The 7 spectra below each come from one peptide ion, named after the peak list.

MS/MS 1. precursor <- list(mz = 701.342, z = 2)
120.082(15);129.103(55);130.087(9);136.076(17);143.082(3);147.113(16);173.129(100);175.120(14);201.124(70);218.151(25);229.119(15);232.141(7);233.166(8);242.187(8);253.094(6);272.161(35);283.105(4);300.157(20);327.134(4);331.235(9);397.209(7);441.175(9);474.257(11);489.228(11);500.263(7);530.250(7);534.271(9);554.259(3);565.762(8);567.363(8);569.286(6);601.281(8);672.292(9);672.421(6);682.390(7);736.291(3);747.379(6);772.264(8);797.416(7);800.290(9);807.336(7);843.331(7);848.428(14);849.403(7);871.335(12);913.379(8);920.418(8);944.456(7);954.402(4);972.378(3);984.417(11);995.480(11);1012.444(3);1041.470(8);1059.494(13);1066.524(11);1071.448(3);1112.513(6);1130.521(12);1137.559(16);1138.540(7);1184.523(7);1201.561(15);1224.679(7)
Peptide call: SLAADM[Oxidation]DDHVLKA (99%)
Formula: C58H96N16O22S
Theoretical neutral mass: 1400.6606 Da
Backbone bonds with an ion: 10 of 12
Stretches of unproven order: S1-L2, K12-A13
Peaks accounted for: 218.151 y2, 331.235 y3, 567.363 y5, 682.390 y6, 797.416 y7, 944.456 y8, 1059.494 y9, 530.250 y9++, 1130.521 y10, 565.762 y10++, 1201.561 y11, 601.281 y11++, 201.124 b2, 272.161 b3, 972.378 b9, 1071.448 b10, 1184.523 b11, 995.480 y9-CH4SO, 1041.470 y9-H2O, 1066.524 y10-CH4SO, 1112.513 y10-H2O, 1137.559 y11-CH4SO, 569.286 y11-CH4SO++, 173.129 a2, 143.082 AA internal, 242.187 LK internal, 253.094 DH internal

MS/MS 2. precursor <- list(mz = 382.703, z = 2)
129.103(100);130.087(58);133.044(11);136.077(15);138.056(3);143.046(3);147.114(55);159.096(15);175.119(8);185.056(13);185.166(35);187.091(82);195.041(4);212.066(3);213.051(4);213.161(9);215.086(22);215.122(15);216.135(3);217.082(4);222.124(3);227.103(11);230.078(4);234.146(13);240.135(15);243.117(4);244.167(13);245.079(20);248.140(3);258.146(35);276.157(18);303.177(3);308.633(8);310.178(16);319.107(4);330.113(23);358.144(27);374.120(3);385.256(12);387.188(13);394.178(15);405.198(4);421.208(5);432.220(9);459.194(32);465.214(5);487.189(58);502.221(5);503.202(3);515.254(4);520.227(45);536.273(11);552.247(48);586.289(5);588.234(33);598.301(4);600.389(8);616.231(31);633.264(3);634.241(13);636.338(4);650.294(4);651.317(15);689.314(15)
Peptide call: IVSAC[Carbamidomethyl]SK (99%)
Formula: C31H57N9O11S
Theoretical neutral mass: 763.3898 Da
Backbone bonds with an ion: 6 of 6
Stretches of unproven order: none
Peaks accounted for: 147.114 y1, 234.146 y2, 394.178 y3, 465.214 y4, 552.247 y5, 651.317 y6, 213.161 b2, 129.103 y1-H2O, 130.087 y1-NH3, 216.135 y2-H2O, 185.166 a2, 240.135 VSA-H2O internal, 258.146 VSA internal, 319.107 SAC[Carbamidomethyl] internal, 133.044 imm(C(cam))

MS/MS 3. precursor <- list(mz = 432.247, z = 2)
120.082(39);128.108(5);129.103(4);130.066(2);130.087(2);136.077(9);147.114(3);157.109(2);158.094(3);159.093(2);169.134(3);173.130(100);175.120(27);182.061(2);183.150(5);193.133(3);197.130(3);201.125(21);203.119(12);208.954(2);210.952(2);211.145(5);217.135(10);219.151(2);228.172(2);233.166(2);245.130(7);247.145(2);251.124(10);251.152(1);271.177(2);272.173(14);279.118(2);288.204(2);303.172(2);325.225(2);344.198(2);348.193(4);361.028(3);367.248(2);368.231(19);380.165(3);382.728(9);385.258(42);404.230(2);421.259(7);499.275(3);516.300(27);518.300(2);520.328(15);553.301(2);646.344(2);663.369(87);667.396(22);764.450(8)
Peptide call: SLFMPLR (99%)
Formula: C40H66N10O9S
Theoretical neutral mass: 862.4735 Da
Backbone bonds with an ion: 5 of 6
Stretches of unproven order: S1-L2
Peaks accounted for: 175.120 y1, 288.204 y2, 385.258 y3, 516.300 y4, 663.369 y5, 201.125 b2, 348.193 b3, 157.109 y1-H2O, 158.094 y1-NH3, 271.177 y2-NH3, 367.248 y3-H2O, 368.231 y3-NH3, 499.275 y4-NH3, 646.344 y5-NH3, 173.130 a2, 183.150 PL-CO internal, 211.145 PL internal, 251.124 FM-CO internal, 279.118 FM internal, 120.082 imm(F)

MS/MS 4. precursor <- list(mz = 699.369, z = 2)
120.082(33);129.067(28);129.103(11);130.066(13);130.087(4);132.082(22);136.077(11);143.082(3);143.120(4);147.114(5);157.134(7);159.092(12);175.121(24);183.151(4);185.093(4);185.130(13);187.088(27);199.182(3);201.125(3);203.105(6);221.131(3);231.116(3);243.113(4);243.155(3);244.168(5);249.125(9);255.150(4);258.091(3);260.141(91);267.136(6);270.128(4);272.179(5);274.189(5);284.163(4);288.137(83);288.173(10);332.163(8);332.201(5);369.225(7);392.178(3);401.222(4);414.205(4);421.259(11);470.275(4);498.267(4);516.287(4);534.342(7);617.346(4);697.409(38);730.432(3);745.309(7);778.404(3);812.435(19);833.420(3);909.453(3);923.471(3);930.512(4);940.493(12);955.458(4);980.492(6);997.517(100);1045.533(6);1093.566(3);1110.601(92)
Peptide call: TWLGQDYLFVR (99%)
Formula: C67H96N16O17
Theoretical neutral mass: 1396.7139 Da
Backbone bonds with an ion: 9 of 10
Stretches of unproven order: T1-W2
Peaks accounted for: 175.121 y1, 274.189 y2, 421.259 y3, 534.342 y4, 697.409 y5, 812.435 y6, 940.493 y7, 997.517 y8, 1110.601 y9, 288.137 b2, 401.222 b3, 923.471 y7-NH3, 980.492 y8-NH3, 1093.566 y9-NH3, 270.128 b2-H2O, 260.141 a2, 120.082 imm(F), 136.077 imm(Y), 159.092 imm(W)

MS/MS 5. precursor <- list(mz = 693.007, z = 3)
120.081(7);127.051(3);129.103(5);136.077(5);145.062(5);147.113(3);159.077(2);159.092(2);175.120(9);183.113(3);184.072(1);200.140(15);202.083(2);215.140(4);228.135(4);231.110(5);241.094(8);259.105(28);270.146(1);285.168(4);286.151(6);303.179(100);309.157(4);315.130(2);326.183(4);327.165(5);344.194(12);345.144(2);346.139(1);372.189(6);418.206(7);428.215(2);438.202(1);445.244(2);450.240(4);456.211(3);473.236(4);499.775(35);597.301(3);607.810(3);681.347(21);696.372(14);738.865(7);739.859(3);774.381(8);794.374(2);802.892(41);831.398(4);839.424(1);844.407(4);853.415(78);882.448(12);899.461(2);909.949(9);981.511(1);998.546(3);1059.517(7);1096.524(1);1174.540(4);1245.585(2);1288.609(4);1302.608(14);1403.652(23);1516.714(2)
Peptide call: GSNITGADFTDVPLRDDQR (99%)
Formula: C86H137N27O33
Theoretical neutral mass: 2075.9872 Da
Backbone bonds with an ion: 13 of 18
Stretches of unproven order: G1-S2, T10-D11, P13-D16
Peaks accounted for: 175.120 y1, 303.179 y2, 418.206 y3, 450.240 y7++, 998.546 y8, 499.775 y8++, 607.810 y10++, 681.347 y11++, 738.865 y12++, 774.381 y13++, 802.892 y14++, 853.415 y15++, 909.949 y16++, 145.062 b2, 259.105 b3, 372.189 b4, 473.236 b5, 285.168 y2-H2O, 286.151 y2-NH3, 882.448 y7-NH3, 981.511 y8-NH3, 794.374 y14-NH3++, 844.407 y15-H2O++, 127.051 b2-H2O, 241.094 b3-H2O, 456.211 b5-NH3, 231.110 a3, 344.194 a4, 445.244 a5, 159.077 TG internal, 184.072 SN-H2O internal, 200.140 NI-CO internal, 202.083 SN internal, 215.140 IT internal, 228.135 NI internal, 345.144 TGAD internal, 597.301 PLRDD internal, 120.081 imm(F)

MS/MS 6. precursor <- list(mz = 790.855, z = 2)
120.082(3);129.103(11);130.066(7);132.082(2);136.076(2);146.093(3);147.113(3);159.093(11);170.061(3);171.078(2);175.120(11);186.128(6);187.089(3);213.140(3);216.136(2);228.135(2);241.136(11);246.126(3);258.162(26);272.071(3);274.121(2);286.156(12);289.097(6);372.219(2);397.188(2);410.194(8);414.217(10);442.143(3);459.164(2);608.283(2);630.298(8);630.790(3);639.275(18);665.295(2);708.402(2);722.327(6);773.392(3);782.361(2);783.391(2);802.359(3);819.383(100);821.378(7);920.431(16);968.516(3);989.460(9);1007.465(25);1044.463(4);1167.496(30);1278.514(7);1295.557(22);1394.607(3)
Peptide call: WVQC[Carbamidomethyl]STPGGSC[Carbamidomethyl]SVR (99%)
Formula: C64H101N21O22S2
Theoretical neutral mass: 1579.6871 Da
Backbone bonds with an ion: 9 of 13
Stretches of unproven order: S10-V13
Peaks accounted for: 175.120 y1, 608.283 y5, 722.327 y7, 819.383 y8, 410.194 y8++, 920.431 y9, 1007.465 y10, 1167.496 y11, 1295.557 y12, 1394.607 y13, 286.156 b2, 414.217 b3, 802.359 y8-NH3, 989.460 y10-H2O, 1278.514 y12-NH3, 639.275 y12-H2O++, 397.188 b3-NH3, 258.162 a2, 228.135 VQ internal, 289.097 QC[Carbamidomethyl] internal, 159.093 imm(W)

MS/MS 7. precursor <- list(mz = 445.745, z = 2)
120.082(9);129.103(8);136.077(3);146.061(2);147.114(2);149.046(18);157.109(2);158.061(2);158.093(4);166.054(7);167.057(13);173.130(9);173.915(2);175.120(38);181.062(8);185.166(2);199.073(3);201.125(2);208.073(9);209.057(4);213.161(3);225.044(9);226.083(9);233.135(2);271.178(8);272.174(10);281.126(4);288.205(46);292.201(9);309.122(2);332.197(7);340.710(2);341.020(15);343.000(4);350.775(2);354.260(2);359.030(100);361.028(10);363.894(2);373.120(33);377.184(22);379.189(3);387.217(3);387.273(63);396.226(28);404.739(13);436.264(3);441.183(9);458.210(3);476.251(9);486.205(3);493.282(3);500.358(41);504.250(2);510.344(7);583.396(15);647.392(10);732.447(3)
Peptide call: ENM[Oxidation]IVLR (99%)
Formula: C37H67N11O12S
Theoretical neutral mass: 889.4691 Da
Backbone bonds with an ion: 5 of 6
Stretches of unproven order: E1-N2
Peaks accounted for: 175.120 y1, 288.205 y2, 387.273 y3, 500.358 y4, 647.392 y5, 157.109 y1-H2O, 158.093 y1-NH3, 271.178 y2-NH3, 583.396 y5-CH4SO, 226.083 b2-H2O, 373.120 b3-H2O, 486.205 b4-H2O

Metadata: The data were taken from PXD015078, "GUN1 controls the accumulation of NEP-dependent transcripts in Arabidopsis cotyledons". Sample species: Arabidopsis thaliana. Digest: trypsin. Measurements were performed with Q Exactive as the instrument.